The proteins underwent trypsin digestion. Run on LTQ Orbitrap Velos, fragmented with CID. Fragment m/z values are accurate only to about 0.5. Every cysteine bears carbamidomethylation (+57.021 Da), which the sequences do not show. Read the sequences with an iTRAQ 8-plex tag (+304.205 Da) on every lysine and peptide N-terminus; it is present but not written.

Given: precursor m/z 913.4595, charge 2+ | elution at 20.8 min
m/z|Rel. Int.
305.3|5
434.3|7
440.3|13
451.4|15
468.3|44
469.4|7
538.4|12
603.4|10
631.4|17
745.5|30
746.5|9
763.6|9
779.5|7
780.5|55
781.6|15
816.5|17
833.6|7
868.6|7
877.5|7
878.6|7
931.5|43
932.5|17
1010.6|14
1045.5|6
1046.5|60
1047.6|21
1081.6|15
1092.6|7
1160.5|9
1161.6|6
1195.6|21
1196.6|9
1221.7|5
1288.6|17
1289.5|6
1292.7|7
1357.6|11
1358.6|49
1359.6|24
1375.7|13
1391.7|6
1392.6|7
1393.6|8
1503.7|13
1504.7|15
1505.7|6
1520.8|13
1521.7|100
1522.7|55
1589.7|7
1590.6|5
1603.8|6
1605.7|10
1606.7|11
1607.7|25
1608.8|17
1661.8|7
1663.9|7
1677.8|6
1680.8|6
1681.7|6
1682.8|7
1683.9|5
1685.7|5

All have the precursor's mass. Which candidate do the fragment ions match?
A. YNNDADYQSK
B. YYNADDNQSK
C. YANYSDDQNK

Candidate B. Ion types: b and y; matched: 7 for A, 16 for B and 6 for C.

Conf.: 99%
Interpreted peaks:
  434.3 y1-NH3+
  440.3 a1+
  451.4 y1+
  468.3 b1+
  469.4 b1+ 13C
  538.4 y2+
  603.4 a2+
  631.4 b2+
  745.5 b3+
  746.5 b3+ 13C
  780.5 y4+
  781.6 y4+ 13C
  816.5 b4+
  877.5 y5-H2O+
  931.5 b5+
  932.5 b5+ 13C
  1010.6 y6+
  1046.5 b6+
  1047.6 b6+ 13C
  1081.6 y7+
  1160.5 b7+
  1161.6 b7+ 13C
  1195.6 y8+
  1196.6 y8+ 13C
  1288.6 b8+
  1289.5 b8+ 13C
  1357.6 b9-H2O+
  1358.6 y9+
  1359.6 y9+ 13C
  1375.7 b9+